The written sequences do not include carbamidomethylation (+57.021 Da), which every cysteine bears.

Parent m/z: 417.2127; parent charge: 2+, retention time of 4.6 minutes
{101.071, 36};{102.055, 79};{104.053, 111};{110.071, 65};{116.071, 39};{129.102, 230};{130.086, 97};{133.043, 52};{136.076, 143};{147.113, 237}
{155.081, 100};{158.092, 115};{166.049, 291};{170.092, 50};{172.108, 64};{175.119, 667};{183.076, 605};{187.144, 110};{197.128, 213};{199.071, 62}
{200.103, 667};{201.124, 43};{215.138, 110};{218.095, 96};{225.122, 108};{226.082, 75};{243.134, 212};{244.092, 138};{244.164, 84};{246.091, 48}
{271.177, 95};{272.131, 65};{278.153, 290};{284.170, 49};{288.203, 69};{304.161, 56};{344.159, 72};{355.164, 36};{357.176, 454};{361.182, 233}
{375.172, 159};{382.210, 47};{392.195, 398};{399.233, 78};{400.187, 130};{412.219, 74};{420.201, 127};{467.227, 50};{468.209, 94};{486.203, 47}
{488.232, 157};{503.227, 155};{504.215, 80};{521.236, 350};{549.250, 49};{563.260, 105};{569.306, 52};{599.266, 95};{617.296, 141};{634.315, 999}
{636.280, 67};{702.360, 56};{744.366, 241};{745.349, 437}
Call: AQLENMK
P(correct): 0.98
Close rivals: none close
PTMs: none
Elemental formula: C34H60N10O12S
Precursor error: -0.5 ppm
Bond coverage: 5 of 6
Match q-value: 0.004
Stretches of unproven order: A1-Q2
Ion assignments:
| m/z | ion |
|---|---|
| 101.071 | imm(Q) |
| 102.055 | imm(E) |
| 104.053 | imm(M) |
| 129.102 | y1-H2O |
| 130.086 | y1-NH3 |
| 147.113 | y1 |
| 172.108 | a2 |
| 183.076 | b2-NH3 |
| 200.103 | b2 |
| 215.138 | internal-LE-CO |
| 218.095 | internal-NM-CO |
| 225.122 | internal-LE-H2O |
| 226.082 | internal-EN-H2O |
| 243.134 | internal-LE |
| 244.092 | internal-EN |
| 246.091 | internal-NM |
| 278.153 | y2 |
| 357.176 | internal-LEN |
| 375.172 | y3-NH3 |
| 392.195 | y3 |
| 503.227 | y4-H2O |
| 504.215 | y4-NH3 |
| 521.236 | y4 |
| 617.296 | y5-NH3 |
| 634.315 | y5 |
| 744.366 | y6-H2O |
| 745.349 | y6-NH3 |

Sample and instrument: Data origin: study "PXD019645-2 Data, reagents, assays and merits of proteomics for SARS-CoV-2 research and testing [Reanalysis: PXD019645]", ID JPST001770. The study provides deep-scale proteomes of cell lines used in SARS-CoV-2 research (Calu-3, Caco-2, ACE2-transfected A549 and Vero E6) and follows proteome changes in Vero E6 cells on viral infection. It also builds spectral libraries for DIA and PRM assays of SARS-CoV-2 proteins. Digest: trypsin. Acquisition was done on Orbitrap Fusion Lumos.